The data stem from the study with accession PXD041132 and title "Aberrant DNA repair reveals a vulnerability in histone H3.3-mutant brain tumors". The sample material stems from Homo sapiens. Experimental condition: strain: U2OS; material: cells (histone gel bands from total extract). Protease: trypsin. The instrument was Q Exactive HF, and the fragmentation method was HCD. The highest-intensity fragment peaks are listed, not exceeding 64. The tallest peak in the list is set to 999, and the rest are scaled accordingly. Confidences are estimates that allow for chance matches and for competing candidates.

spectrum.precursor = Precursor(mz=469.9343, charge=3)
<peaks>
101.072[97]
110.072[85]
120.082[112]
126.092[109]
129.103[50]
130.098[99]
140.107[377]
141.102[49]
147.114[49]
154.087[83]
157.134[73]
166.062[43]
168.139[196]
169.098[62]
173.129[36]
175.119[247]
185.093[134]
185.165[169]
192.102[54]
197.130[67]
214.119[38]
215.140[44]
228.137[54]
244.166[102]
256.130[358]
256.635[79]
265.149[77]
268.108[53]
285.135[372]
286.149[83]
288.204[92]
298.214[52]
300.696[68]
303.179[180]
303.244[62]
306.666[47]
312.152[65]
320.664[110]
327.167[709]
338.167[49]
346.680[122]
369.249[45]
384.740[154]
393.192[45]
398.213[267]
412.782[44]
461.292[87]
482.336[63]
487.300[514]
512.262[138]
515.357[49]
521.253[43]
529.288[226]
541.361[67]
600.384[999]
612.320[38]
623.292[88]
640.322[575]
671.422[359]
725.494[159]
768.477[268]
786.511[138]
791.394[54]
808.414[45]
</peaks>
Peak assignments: 101.07 is Imm-Q, 110.07 is Imm-H, 120.08 is Imm-F, 141.10 is int. PA-CO, 169.10 is int. PA, 175.12 is y1, 228.14 is int. IN, 256.64 is b4^2, 285.14 is b2, 286.15 is y2-NH3, 298.21 is int. LK[Propionyl], 300.70 is y4^2, 303.18 is y2, 312.15 is b5-NH3^2, 320.66 is b5^2, 369.25 is int. ALK[Propionyl], 384.74 is y6^2, 487.30 is y3, 512.26 is b4, 600.38 is y4, 623.29 is b5-NH3, 640.32 is b5, 671.42 is y5, 768.48 is y6, 808.41 is b7
Candidates, best first: {"FHINQPALK[Propionyl]QR": 0.90}
Modifications: propionylation on K9; Theoretical neutral mass: 1406.7783 Da; Precursor error: +2.0 ppm; Backbone bonds with an ion: 8 of 10; Species: Homo sapiens; Observed mass: 1406.781 Da; Order not fixed by the main ion series: F1-H2, I3-N4